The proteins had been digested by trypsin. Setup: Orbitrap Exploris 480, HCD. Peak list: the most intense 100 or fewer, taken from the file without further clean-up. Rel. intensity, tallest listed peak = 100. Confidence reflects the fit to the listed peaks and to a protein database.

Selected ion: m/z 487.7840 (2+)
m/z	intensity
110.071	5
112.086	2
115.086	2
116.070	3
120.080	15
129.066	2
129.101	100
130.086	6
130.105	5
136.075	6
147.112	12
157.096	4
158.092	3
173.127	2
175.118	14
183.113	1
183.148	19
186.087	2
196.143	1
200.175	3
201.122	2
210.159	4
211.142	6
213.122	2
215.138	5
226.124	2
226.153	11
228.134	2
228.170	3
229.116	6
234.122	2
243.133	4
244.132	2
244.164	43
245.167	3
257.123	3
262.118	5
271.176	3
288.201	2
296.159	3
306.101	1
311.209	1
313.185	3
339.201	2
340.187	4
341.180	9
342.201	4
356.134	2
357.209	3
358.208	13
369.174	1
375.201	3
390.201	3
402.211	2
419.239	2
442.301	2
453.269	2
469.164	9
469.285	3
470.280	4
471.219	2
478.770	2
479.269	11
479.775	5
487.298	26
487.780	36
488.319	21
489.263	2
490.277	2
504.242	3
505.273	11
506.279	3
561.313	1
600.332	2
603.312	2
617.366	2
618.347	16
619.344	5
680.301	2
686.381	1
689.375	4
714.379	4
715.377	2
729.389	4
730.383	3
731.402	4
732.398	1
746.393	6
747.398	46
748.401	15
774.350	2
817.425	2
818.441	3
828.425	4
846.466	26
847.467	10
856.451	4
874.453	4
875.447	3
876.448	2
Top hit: KVEIFNPK
P(correct): 0.99
Runners-up: none
Mods: none | Calculated monoisotopic mass: 973.5597 Da | Precursor error: -6.4 ppm | Explained intensity: 66% | Bond coverage: 7 of 7 | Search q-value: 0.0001
Peak identities: 120.08: immonium F | 129.10: y(1)-H2O+ | 130.09: y(1)-NH3+ | 130.11: y(1)-H2O+ isotope | 147.11: y(1)+ | 200.18: a(2)+ | 201.12: int(VE-CO) | 210.16: b(2)-H2O+ | 211.14: b(2)-NH3+ | 215.14: int(EI-CO) | 226.15: y(2)-H2O+ | 228.17: b(2)+ | 229.12: int(VE) | 234.12: int(FN-CO) | 243.13: int(EI) | 244.16: y(2)+ | 245.17: y(2)+ isotope | 262.12: int(FN) | 339.20: b(3)-H2O+ | 340.19: b(3)-NH3+ | 341.18: y(3)-NH3+ | 342.20: int(VEI) | 357.21: b(3)+ | 358.21: y(3)+ | 375.20: int(IFN) | 390.20: int(EIF) | 453.27: b(4)-NH3+ | 479.27: prec-NH3++ | 479.78: prec-NH3++ isotope | 487.78: prec++ | 504.24: int(EIFN) | 505.27: y(4)+ | 506.28: y(4)+ isotope | 600.33: b(5)-NH3+ | 617.37: b(5)+ | 714.38: b(6)-NH3+ | 715.38: b(6)-NH3+ isotope | 729.39: y(6)-H2O+ | 731.40: b(6)+ | 747.40: y(6)+ | 748.40: y(6)+ isotope | 846.47: y(7)+ | 847.47: y(7)+ isotope